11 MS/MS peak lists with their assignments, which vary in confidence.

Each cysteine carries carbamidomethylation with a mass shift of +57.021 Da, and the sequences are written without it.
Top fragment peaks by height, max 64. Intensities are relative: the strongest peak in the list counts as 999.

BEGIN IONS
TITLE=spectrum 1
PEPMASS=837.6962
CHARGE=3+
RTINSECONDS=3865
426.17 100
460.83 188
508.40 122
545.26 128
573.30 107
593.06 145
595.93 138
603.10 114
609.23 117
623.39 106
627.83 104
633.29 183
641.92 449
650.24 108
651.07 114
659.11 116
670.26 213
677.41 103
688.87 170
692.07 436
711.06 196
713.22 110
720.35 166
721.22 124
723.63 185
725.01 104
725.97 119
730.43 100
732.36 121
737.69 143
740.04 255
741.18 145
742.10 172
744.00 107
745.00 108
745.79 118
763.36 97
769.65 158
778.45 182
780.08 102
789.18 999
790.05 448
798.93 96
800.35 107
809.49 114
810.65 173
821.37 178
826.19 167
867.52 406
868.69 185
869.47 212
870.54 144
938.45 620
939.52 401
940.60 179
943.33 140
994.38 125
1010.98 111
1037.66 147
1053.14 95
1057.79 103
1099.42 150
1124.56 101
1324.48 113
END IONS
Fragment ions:
mz,ion
508.40,y4
723.63,y6 +QS
810.65,y7 +S
867.52,y8 +G
938.45,y9 +A
1037.66,y10 +V
1124.56,y11 +S
1099.42,b11
651.07,b14^2 +SGG
1053.14,b23^2
763.36,b7-H2O
821.37,b8-NH3
994.38,b10-H2O
641.92,b14-H2O^2
868.69,y8 M+1
939.52,y9 M+1
Best candidate: YSQGDDDGSSSSGGSSVAGSQSTLFK
Confidence in the match: 90%
Error: -0.5 ppm
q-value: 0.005

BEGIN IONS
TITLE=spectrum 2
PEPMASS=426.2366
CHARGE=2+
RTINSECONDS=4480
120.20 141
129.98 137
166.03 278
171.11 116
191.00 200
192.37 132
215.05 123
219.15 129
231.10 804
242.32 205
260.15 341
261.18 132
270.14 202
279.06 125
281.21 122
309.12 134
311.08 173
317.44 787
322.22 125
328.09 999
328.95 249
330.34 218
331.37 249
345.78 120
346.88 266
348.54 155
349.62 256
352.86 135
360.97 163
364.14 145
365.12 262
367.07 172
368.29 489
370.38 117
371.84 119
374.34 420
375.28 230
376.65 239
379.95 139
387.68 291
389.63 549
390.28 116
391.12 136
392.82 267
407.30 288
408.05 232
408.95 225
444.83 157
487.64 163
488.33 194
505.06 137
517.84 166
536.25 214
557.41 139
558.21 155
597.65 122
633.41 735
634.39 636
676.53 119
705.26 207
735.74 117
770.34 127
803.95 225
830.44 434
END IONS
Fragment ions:
mz,ion
260.15,y2 +IK
536.25,y4 +FE
633.41,y5 +P
317.44,y5^2
352.86,y6^2 +A
219.15,b2 +FA
705.26,b6
242.32,y2-H2O
Best candidate: FAPFEIK
Confidence in the match: 90%
Error: -0.3 ppm
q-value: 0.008

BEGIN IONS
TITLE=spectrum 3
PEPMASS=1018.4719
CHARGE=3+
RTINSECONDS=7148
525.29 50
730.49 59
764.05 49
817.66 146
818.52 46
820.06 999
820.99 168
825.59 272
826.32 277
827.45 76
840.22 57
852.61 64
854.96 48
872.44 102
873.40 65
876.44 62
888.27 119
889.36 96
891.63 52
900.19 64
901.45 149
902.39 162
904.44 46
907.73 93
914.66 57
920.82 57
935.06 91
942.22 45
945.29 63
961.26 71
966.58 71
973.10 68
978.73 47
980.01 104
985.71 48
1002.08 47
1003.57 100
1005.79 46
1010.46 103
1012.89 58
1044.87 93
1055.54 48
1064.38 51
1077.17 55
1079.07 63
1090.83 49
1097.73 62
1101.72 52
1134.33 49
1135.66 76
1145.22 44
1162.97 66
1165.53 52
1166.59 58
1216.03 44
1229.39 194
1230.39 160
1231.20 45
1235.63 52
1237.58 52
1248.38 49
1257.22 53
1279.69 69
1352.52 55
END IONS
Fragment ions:
mz,ion
730.49,y6
817.66,y7 +S
888.27,y8 +A
1003.57,y9 +D
1235.63,y11 +TM
1079.07,y20^2
1055.54,b12
1229.39,b14 +SS
525.29,b6-H2O
818.52,y7 M+1
1230.39,b14 M+1
Best candidate: SGSTPLPLSGGTSSSDNSWTMDASIDEVVR
Confidence in the match: 90%
Error: +0.2 ppm
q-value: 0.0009

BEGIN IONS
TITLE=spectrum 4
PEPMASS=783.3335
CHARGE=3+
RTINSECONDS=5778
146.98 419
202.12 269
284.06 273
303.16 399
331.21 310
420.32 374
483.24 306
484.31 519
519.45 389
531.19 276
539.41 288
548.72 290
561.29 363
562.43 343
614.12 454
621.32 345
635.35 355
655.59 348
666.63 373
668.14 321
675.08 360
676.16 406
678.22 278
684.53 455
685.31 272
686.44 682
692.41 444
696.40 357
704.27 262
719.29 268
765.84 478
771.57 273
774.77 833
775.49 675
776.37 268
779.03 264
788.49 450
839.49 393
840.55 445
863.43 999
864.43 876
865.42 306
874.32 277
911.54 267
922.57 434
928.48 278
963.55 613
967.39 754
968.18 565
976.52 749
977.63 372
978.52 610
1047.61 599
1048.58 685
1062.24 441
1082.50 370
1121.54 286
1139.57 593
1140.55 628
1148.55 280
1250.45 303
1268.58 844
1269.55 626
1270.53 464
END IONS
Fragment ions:
mz,ion
146.98,y1 +K
561.29,y5
692.41,y6 +M
839.49,y7 +M(ox)
967.39,y9 +GA
1082.50,y10 +D
1139.57,y11 +G
1268.58,y12 +E
684.53,y13^2 +V
202.12,b2 +NS
331.21,b3 +E
519.45,b5 +ST
1121.54,y11-H2O
303.16,y3 or a3
1269.55,y12 M+1
Best candidate: NSESTLFDSVEGDGAM(ox)MEEGVK
Confidence in the match: 80%
Also possible: NSESTLFDSVEGDGAMM(ox)EEGVK, 20%
The fragments leave the site open.

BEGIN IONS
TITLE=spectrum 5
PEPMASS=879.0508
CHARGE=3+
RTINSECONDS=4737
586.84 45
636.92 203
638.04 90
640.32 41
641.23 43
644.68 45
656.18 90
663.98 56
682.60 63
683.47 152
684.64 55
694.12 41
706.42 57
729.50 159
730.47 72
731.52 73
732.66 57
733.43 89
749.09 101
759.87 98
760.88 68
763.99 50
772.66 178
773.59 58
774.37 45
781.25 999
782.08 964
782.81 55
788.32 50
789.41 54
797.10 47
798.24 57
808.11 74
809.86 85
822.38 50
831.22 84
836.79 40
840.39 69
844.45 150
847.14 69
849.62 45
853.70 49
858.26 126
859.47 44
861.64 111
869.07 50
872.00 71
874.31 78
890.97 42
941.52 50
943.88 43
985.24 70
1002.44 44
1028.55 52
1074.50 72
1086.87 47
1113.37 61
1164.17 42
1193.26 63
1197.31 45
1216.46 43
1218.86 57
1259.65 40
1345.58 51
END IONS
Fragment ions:
mz,ion
729.50,y7
858.26,y8 +E
1028.55,y10 +GL
636.92,y12^2 +PM(ox)
730.47,y7 M+1
Best candidate: EESPQCSENQSSPM(ox)GLEPPMSLGK
Confidence in the match: 90%
Error: +2.2 ppm
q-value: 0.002

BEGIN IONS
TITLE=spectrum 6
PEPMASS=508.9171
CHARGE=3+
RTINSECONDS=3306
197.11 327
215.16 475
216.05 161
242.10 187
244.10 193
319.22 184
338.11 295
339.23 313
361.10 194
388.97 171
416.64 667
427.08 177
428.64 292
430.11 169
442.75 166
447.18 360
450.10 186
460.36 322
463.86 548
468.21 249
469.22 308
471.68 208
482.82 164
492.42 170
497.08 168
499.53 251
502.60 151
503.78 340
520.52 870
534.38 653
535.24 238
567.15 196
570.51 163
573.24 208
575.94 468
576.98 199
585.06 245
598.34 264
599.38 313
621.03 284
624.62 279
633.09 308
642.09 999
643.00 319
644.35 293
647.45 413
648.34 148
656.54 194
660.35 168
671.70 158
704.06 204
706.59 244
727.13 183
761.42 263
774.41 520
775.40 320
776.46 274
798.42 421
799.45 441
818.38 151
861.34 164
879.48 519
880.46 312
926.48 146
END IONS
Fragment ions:
mz,ion
338.11,y2 +YR
469.22,y3 +M
598.34,y4 +E
926.48,y7 +KAE
463.86,y7^2
520.52,y8^2 +L
585.06,y9^2 +E
642.09,y10^2 +N
599.38,b5
468.21,b4-H2O
215.16,a2
798.42,y6 or b7
Best candidate: ELNELKAEEMYR
Confidence in the match: 99%
Error: +0.3 ppm
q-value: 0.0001

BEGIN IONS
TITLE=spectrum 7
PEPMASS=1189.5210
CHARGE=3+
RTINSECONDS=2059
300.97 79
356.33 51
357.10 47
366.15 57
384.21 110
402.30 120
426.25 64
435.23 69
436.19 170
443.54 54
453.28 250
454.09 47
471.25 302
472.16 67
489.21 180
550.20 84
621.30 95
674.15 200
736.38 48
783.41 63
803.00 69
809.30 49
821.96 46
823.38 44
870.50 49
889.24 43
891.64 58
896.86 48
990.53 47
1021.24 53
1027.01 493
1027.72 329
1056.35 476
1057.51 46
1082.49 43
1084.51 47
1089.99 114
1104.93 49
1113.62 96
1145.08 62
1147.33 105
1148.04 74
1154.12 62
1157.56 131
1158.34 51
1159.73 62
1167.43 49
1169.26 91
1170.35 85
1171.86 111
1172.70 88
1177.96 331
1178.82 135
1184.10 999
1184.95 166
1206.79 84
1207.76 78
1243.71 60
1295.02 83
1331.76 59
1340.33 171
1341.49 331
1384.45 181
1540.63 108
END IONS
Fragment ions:
mz,ion
621.30,y5
736.38,y6 +D
823.38,y7 +S
1206.79,y23^2
1340.33,y26^2 +PAV
1027.01,y31^3
300.97,b4
402.30,b5 +T
489.21,b6 +S
1056.35,b13
1243.71,b28^2
990.53,y18-H2O^2
384.21,b5-H2O
471.25,b6-H2O
783.41,b10-H2O
870.50,b11-H2O
472.16,b6-H2O M+1
1057.51,b13 M+1
Best candidate: AGTATSPAGSSPAVAGGTQRPAEDSSSSEESDSEEEK
Confidence in the match: 90%
Error: -0.0 ppm
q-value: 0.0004

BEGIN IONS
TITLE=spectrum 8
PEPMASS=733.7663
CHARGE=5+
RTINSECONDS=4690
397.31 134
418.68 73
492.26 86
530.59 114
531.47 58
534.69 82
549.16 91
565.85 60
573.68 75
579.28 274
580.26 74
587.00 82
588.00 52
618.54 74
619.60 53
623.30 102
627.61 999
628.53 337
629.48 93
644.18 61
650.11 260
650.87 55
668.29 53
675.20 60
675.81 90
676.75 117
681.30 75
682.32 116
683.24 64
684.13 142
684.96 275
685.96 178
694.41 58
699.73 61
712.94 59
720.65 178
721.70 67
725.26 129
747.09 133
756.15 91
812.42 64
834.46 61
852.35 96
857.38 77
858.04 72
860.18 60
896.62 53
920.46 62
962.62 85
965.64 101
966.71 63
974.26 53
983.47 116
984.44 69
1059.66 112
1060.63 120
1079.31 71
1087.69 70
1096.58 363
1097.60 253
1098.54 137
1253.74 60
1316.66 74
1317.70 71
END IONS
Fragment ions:
mz,ion
681.30,y6
962.62,y9 +PLA
1059.66,y10 +P
530.59,y10^2
1253.74,y12 +PP
627.61,y12^2
720.65,y14^2 +GE
756.15,y15^2 +A
974.26,y20^2
650.11,y20^3
725.26,y22^3 +PE
682.32,b7
983.47,b10 +PFG
1096.58,b11 +L
549.16,b11^2
747.09,b15^2
492.26,b10^2 or y4-NH3
683.24,b7 M+1
984.44,b10 M+1
1097.60,b11 M+1
Best candidate: SPSHSGEPFGLPGLEPEPGGPQAGEPPPPLAGDKPHK
Confidence in the match: 90%
Error: -0.2 ppm
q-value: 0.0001

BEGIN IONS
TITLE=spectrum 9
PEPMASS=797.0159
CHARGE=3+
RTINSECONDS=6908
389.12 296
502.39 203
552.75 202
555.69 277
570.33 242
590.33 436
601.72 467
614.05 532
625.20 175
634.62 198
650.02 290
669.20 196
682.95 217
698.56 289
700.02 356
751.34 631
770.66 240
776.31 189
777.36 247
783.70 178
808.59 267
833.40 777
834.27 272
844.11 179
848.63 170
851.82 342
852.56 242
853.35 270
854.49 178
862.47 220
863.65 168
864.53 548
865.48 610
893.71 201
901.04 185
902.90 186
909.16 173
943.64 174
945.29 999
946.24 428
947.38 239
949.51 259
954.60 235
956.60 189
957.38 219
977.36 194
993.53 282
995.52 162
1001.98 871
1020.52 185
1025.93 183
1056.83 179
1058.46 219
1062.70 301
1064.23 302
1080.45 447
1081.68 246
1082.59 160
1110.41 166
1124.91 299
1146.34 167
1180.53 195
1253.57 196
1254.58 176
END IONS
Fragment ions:
mz,ion
864.53,y8
993.53,y9 +E
1080.45,y10 +S
902.90,y17^2
862.47,b7
949.51,b8 +S
1180.53,b11 +SGS
Best candidate: EPDPFEFSSGSESEGDIFTSPK
Confidence in the match: 90%
Error: -0.9 ppm
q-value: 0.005

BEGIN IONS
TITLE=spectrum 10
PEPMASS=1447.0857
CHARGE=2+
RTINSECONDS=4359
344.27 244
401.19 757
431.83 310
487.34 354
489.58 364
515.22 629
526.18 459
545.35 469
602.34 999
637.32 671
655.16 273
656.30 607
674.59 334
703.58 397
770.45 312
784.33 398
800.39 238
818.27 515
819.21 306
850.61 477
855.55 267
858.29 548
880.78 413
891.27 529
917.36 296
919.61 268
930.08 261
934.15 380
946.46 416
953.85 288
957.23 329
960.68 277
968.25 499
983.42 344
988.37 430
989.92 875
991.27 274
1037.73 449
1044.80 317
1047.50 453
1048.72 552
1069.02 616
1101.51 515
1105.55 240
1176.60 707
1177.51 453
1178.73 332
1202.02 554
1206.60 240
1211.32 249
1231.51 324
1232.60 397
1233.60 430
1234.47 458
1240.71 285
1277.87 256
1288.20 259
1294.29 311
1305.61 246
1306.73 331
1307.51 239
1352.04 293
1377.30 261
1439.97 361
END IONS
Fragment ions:
mz,ion
401.19,y3 +PER
515.22,y5 +GG
602.34,y6 +S
818.27,y8 +DT
946.46,y9 +Q
1047.50,y10 +T
1176.60,y11 +E
1305.61,y12 +E
953.85,y18^2
988.37,b9
1101.51,b10 +L
800.39,y8-H2O
655.16,b6-H2O
784.33,b7-H2O
819.21,y8 M+1
1177.51,y11 M+1
Best candidate: EDGELEEGELEDDGAEETQDTSGGPER
Confidence in the match: 90%
Error: +1.0 ppm
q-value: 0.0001

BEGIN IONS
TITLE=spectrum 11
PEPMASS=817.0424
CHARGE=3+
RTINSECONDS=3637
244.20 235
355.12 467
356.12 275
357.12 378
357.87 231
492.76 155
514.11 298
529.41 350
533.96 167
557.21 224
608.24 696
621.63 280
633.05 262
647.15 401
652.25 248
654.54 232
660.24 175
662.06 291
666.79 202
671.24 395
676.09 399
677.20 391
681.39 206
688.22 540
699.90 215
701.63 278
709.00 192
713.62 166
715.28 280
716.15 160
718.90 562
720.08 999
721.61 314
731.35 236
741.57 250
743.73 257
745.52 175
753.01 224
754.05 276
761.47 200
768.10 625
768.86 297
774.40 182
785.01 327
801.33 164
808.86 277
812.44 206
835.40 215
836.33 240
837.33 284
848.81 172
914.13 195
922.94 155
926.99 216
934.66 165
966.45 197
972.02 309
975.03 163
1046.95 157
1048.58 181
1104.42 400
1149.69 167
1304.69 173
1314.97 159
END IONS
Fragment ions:
mz,ion
608.24,y5
721.61,y6 +I
835.40,y7 +N
934.66,y8 +V
1048.58,y9 +N
1149.69,y10 +T
633.05,y11^2 +D
761.47,y13^2 +EQ
529.41,b10^2
701.63,b13^2 +QDT
Best candidate: ILEGQTTGQEQDTNVNICEDGK
Confidence in the match: 90%
Error: -0.9 ppm
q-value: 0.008

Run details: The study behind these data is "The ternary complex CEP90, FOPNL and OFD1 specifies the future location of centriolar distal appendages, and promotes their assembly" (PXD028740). The biological source of the sample is Homo sapiens. Conditions of this sample: strain: HEK293 Flp-In T-REx; material: centrosome-nucleus complexes; extract: streptavidin pull-down (BioID). Digest: trypsin. Fragmentation was carried out by CID, with Orbitrap Fusion as the instrument. Fragments were measured at unit resolution, so match them within 0.5 m/z.